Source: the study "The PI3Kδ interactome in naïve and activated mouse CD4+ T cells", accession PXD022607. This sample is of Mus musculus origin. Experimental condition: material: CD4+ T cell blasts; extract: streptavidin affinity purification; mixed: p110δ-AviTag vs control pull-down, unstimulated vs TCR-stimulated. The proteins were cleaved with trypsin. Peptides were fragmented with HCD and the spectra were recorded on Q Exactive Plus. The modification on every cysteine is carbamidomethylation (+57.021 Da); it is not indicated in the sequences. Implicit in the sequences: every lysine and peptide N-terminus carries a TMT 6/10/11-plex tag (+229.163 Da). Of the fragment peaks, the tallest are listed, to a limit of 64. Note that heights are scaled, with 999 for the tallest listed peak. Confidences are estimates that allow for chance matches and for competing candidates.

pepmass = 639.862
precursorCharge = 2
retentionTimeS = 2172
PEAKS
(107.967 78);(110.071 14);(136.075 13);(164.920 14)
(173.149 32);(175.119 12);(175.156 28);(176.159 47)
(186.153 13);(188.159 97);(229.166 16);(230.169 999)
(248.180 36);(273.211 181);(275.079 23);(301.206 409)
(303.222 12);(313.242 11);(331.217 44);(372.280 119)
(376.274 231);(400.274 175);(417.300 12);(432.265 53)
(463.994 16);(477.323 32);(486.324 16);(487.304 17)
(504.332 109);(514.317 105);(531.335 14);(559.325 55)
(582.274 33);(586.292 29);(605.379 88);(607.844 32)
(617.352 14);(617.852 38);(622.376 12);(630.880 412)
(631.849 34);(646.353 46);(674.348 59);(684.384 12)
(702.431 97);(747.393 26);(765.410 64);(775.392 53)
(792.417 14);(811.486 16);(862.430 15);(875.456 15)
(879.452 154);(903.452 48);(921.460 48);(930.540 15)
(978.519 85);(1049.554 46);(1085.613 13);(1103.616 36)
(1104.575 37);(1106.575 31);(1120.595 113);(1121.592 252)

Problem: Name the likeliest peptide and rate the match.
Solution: {"AVNCTQK": "near certain"}

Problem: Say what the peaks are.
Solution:
376.274  y1 +K
504.332  y2 +Q
605.379  y3 +T
765.410  y4 +C
879.452  y5 +N
978.519  y6 +V
301.206  b1 +A
400.274  b2 +V
514.317  b3 +N
674.348  b4 +C
775.392  b5 +T
903.452  b6 +Q
487.304  y2-NH3
747.393  y4-H2O
862.430  y5-NH3
273.211  a1
372.280  a2
486.324  a3
646.353  a4
875.456  a6
230.169  whole tag

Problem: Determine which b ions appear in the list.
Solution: b1, b2, b3, b4, b5 and b6.

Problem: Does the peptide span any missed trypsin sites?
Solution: There are none.

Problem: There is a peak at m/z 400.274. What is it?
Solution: The annotation at m/z 400.274 is b2, which stands for the first 2 residues (AV), charge 1+.